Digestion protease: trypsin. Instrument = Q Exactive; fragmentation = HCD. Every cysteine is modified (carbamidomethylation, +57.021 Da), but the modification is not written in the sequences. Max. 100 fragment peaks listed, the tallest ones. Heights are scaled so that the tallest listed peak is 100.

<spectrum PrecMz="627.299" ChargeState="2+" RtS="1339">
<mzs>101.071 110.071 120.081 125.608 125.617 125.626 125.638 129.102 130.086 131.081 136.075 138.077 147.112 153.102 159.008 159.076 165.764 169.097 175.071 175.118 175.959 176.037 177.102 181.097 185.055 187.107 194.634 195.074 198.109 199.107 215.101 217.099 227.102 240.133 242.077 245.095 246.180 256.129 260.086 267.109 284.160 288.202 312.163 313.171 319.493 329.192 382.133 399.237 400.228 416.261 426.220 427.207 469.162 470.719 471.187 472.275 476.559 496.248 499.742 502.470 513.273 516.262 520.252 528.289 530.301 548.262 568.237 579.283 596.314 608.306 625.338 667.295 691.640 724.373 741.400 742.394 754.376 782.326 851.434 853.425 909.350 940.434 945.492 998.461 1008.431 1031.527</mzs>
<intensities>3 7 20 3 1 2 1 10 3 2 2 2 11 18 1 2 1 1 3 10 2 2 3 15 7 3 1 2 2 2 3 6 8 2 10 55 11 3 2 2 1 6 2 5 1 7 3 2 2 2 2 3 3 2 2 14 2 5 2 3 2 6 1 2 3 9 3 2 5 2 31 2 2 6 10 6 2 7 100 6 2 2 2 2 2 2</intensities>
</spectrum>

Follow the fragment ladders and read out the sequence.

The precursor at m/z 627.299, charge 2+, has a neutral mass of 1252.583 Da.

y series, read from the C-terminus, beginning at water plus a proton (19.018):
y1 175.118: +156.100 = R
y3 329.192: +154.074 = perhaps G + P (order unknown)
y4 400.228: +71.036 = A
y5 528.289: +128.061 = Q
y6 625.338: +97.049 = P
y7 754.376: +129.038 = E
y8 851.434: +97.058 = P
y9 998.461: +147.027 = M(+15.99)
From the last y ion up to MH+: 255.13 = a gap, not read here

Take a proton (1.007) as the start and read the b series from the N-terminus:
b2 159.076: +158.069 = perhaps A + S, or G + T (order unknown)
b3 256.129: +97.053 = P

That gives <gap 158.069>PM(ox)PEPQA<gap 154.074>R; these steps do not settle the rest.

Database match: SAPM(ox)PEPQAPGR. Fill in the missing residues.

SA accounts for the 158.069 gap (calc. 158.069).
PG accounts for the 154.074 gap (calc. 154.074).
Total: 1252.587 Da calculated, 1252.583 Da from the precursor.

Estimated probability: 0.99
Peak identities:
imm. Q 101.071
a2 131.081
b2 159.076
y1 175.118
b3 256.129
y3-NH3 312.163
y6++ 313.171
y3 329.192
y4 400.228
y8++ 426.220
internal PM(ox)PE 471.187
y9++ 499.742
y10-CH4SO++ 516.262
y5 528.289
y10++ 548.262
internal PM(ox)PEP 568.237
y6-NH3 608.306
y6 625.338
y7 754.376
y8 851.434
y9 998.461
y10-CH4SO 1031.527